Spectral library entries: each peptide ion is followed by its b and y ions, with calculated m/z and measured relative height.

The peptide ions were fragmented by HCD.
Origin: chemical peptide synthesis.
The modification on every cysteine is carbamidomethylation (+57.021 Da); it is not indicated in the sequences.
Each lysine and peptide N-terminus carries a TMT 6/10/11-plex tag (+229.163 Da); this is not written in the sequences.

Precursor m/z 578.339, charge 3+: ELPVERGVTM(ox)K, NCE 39
262.159, 1 <y2^2> | 312.683, 8 <y3^2> | 359.213, 88 <b1> | 376.276, 43 <y1> | 468.779, 8 <y6^2> | 472.297, 100 <b2>
477.285, 41 <b6^2> | 505.795, 9 <b7^2> | 523.311, 8 <y2> | 555.329, 4 <b8^2> | 569.350, 10 <b3> | 605.853, 6 <b9^2>
624.359, 11 <y3> | 631.360, 7 <y9^2> | 668.418, 32 <b4> | 679.371, 2 <b10^2> | 687.902, 7 <y10^2> | 723.427, 1 <y4>
780.449, 7 <y5> | 797.461, 19 <b5> | 936.550, 4 <y6>

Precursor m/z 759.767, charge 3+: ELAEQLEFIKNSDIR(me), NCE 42
189.135, 28 <y1> | 302.219, 100 <y2> | 359.213, 26 <b1> | 472.297, 16 <b2> | 504.278, 1 <y4> | 543.334, 16 <b3>
618.321, 2 <y5> | 672.377, 15 <b4> | 800.435, 16 <b5> | 830.490, 2 <b10^2> | 903.502, 1 <y13^2> | 913.519, 5 <b6>
975.578, 2 <y6> | 988.541, 7 <b13^2> | 1042.562, 7 <b7> | 1189.630, 4 <b8> | 1235.731, 2 <y8> | 1302.714, 2 <b9>
1364.774, 2 <y9>

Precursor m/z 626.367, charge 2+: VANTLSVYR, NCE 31
175.119, 45 <y1> | 329.239, 36 <b1> | 338.182, 7 <y2> | 400.276, 14 <b2> | 437.251, 4 <y3> | 514.319, 15 <b3>
524.283, 6 <y4> | 615.366, 38 <b4> | 637.367, 9 <y5> | 728.450, 30 <b5> | 738.414, 11 <y6> | 815.482, 63 <b6>
852.457, 24 <y7> | 914.551, 44 <b7> | 923.495, 100 <y8> | 1077.614, 29 <b8>

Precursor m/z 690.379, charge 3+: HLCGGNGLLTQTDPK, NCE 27
237.168, 8 <y2^2> | 367.229, 2 <b1> | 376.276, 8 <y1> | 409.234, 3 <y5^2> | 434.718, 5 <b6^2> | 459.758, 3 <y6^2>
463.229, 68 <b7^2> | 473.328, 100 <y2> | 480.313, 3 <b2> | 516.300, 1 <y7^2> | 519.771, 41 <b8^2> | 576.313, 21 <b9^2>
588.355, 22 <y3> | 626.837, 14 <b10^2> | 640.344, 3 <b3> | 658.375, 1 <y10^2> | 689.403, 30 <y4> | 690.866, 58 <b11^2>
741.390, 6 <b12^2> | 754.387, 2 <b5> | 798.904, 9 <b13^2> | 817.462, 11 <y5> | 868.430, 3 <b6> | 918.509, 15 <y6>
925.451, 7 <b7> | 1031.593, 4 <y7> | 1038.535, 13 <b8> | 1151.619, 12 <b9> | 1252.667, 2 <b10>

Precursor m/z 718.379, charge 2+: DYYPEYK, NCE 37
345.197, 47 <b1> | 376.276, 20 <y1> | 383.221, 2 <y4^2> | 508.260, 51 <b2> | 539.339, 29 <y2> | 668.382, 6 <y3>
671.324, 53 <b3> | 765.434, 100 <y4> | 768.377, 4 <b4> | 897.419, 18 <b5> | 928.498, 17 <y5> | 1060.483, 6 <b6>
1091.561, 15 <y6>

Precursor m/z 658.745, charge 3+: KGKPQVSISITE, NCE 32
148.060, 19 <y1> | 249.108, 55 <y2> | 294.218, 3 <b1^2> | 362.192, 1 <y3> | 501.357, 12 <b3^2> | 587.428, 3 <b1>
613.913, 11 <b5^2> | 663.447, 16 <b6^2> | 706.963, 40 <b7^2> | 763.505, 31 <b8^2> | 807.021, 100 <b9^2> | 863.563, 23 <b10^2>
914.087, 7 <b11^2>

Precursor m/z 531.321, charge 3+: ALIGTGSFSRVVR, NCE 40
175.119, 81 <y1> | 265.182, 2 <y4^2> | 274.187, 9 <y2> | 301.207, 46 <b1> | 308.698, 4 <y5^2> | 373.256, 17 <y3>
382.232, 4 <y6^2> | 414.291, 100 <b2> | 425.748, 2 <y7^2> | 454.259, 6 <y8^2> | 504.783, 3 <y9^2> | 527.375, 39 <b3>
533.294, 15 <y10^2> | 584.397, 45 <b4> | 589.836, 20 <y11^2> | 610.353, 25 <b10^2> | 616.389, 3 <y5> | 646.378, 27 <y12^2>
659.888, 11 <b11^2> | 685.445, 10 <b5> | 709.422, 15 <b12^2> | 742.466, 16 <b6> | 763.457, 2 <y6> | 829.498, 14 <b7>
850.489, 2 <y7> | 907.511, 5 <y8> | 976.567, 3 <b8> | 1008.559, 3 <y9> | 1063.599, 2 <b9> | 1065.580, 16 <y10>
1178.664, 4 <y11>

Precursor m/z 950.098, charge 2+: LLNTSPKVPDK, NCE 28
343.254, 55 <b1> | 376.276, 100 <y1> | 456.338, 37 <b2> | 491.303, 3 <y2> | 570.381, 32 <b3> | 571.371, 30 <y6^2>
588.355, 97 <y3> | 606.889, 23 <b7^2> | 614.887, 10 <y7^2> | 656.424, 26 <b8^2> | 665.411, 8 <y8^2> | 671.429, 27 <b4>
687.424, 16 <y4> | 722.432, 8 <y9^2> | 758.461, 38 <b5> | 762.464, 37 <b10^2> | 778.974, 17 <y10^2> | 1044.682, 3 <y5>
1141.734, 52 <y6> | 1212.772, 34 <b7> | 1228.767, 23 <y7> | 1311.840, 48 <b8> | 1329.814, 12 <y8> | 1443.857, 17 <y9>
1523.920, 32 <b10> | 1556.941, 12 <y10>

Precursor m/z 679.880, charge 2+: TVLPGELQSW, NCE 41
205.097, 25 <y1> | 292.129, 14 <y2> | 331.218, 27 <b1> | 430.286, 69 <b2> | 543.370, 100 <b3> | 640.423, 2 <b4>
697.445, 21 <b5> | 826.487, 55 <b6> | 939.571, 5 <b7>

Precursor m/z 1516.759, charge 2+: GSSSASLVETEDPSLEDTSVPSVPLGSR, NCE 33
175.119, 7 <y1> | 262.151, 3 <y2> | 287.192, 4 <b1> | 319.172, 6 <y3> | 374.224, 6 <b2> | 461.256, 8 <b3>
529.309, 63 <y5> | 548.288, 12 <b4> | 619.325, 22 <b5> | 628.378, 6 <y6> | 706.357, 25 <b6> | 715.410, 3 <y7>
812.462, 95 <y8> | 819.441, 37 <b7> | 911.531, 8 <y9> | 918.509, 44 <b8> | 998.563, 8 <y10> | 1047.552, 32 <b9>
1099.611, 49 <y11> | 1148.600, 9 <b10> | 1214.638, 10 <y12> | 1277.642, 12 <b11> | 1343.680, 4 <y13> | 1392.669, 100 <b12>
1543.796, 2 <y15> | 1640.849, 56 <y16> | 1755.876, 4 <y17> | 1933.908, 3 <b17>

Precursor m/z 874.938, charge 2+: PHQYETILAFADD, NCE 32
134.045, 2 <y1> | 249.072, 10 <y2> | 320.109, 7 <y3> | 464.282, 5 <b2> | 467.177, 7 <y4> | 493.251, 100 <b6^2>
538.214, 2 <y5> | 549.793, 68 <b7^2> | 592.340, 12 <b3> | 606.335, 63 <b8^2> | 641.853, 31 <b9^2> | 651.298, 2 <y6>
715.388, 1 <b10^2> | 755.404, 4 <b4> | 884.446, 8 <b5> | 985.494, 13 <b6> | 1098.578, 15 <b7> | 1211.662, 13 <b8>
1282.699, 8 <b9>